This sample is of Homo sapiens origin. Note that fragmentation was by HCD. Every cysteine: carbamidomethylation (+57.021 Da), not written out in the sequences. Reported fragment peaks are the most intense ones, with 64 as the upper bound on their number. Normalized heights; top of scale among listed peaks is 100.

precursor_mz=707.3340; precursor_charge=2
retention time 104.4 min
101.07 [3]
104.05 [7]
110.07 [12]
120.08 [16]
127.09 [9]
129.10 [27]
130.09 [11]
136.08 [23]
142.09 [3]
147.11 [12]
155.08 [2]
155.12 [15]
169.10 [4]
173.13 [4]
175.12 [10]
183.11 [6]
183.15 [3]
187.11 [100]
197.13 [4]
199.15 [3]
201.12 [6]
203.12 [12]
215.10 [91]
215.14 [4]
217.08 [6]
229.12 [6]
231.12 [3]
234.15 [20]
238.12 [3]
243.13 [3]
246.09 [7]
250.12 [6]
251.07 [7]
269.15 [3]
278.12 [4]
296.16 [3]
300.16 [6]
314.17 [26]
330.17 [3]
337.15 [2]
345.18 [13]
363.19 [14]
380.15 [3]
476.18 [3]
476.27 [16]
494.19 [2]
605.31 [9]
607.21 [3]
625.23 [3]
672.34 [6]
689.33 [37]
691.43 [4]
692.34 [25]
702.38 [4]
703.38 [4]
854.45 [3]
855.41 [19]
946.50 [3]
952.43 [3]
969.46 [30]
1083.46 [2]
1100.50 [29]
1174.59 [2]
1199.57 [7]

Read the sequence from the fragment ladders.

With a charge of 2+, the precursor at m/z 707.3340 amounts to 1412.653 Da as a neutral molecule.

y series, read from the C-terminus, starting from water plus a proton (19.018):
y1 147.11: +128.09 = K
y2 234.15: +87.04 = S
y3 363.19: +129.04 = E
y4 476.27: +113.08 = L/I
y5 605.31: +129.04 = E
y6 692.34: +87.03 = S
y7 855.41: +163.07 = Y
y8 969.46: +114.05 = N
y9 1100.50: +131.04 = M
y10 1199.57: +99.07 = V
From the final y ion to the whole peptide (MH+): 214.09 = a mass that would fit D + V

b series, N-terminal residue first, counted from a proton (1.007):
b2 215.10: +214.09 = a mass that would fit D + V
b3 314.17: +99.07 = V

Together the steps give [214.09 Da]VMNYSELESK, with each open stretch written as its mass. I and L are not distinguished.

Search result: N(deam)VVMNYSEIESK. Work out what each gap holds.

214.09: N(deam)V, 214.095 by calculation
The whole peptide comes to 1412.649 Da, against 1412.653 measured.

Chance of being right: 99%
Identified fragments: 104.05 is imm(M), 129.10 is y(1)-H2O, 130.09 is y(1)-NH3, 136.08 is imm(Y), 147.11 is y(1), 187.11 is a(2), 199.15 is int(VV), 203.12 is int(VM-CO), 215.10 is b(2), 215.14 is int(EI-CO), 217.08 is int(SE), 231.12 is int(VM), 234.15 is y(2), 243.13 is int(EI), 246.09 is int(MN), 250.12 is int(NY-CO), 278.12 is int(NY), 296.16 is b(3)-H2O, 314.17 is b(3), 330.17 is int(SEI), 345.18 is y(3)-H2O, 363.19 is y(3), 380.15 is int(YSE), 476.27 is y(4), 494.19 is int(NYSE), 605.31 is y(5), 692.34 is y(6), 855.41 is y(7), 952.43 is y(8)-NH3, 969.46 is y(8), 1083.46 is y(9)-NH3, 1100.50 is y(9), 1199.57 is y(10)